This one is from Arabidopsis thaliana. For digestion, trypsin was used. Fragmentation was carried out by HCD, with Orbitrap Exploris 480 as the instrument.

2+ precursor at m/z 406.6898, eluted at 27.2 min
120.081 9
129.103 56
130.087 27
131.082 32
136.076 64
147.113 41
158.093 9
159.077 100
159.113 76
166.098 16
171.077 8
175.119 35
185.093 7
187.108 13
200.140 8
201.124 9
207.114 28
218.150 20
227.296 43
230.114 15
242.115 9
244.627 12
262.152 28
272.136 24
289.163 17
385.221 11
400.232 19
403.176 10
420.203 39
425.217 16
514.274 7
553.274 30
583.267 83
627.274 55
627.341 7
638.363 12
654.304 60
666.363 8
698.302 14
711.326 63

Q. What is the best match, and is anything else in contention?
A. TGAYMNR [99%]

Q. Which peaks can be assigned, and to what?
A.
ion	m/z
a2	131.082
imm Y	136.076
y1-NH3	158.093
b2	159.077
y1	175.119
b3	230.114
y2-NH3	272.136
y2	289.163
y3-NH3	403.176
y3	420.203
y4	583.267
y5	654.304
y6	711.326

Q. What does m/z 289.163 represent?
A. m/z 289.163 is y2: the last 2 residues (NR), charge 1+.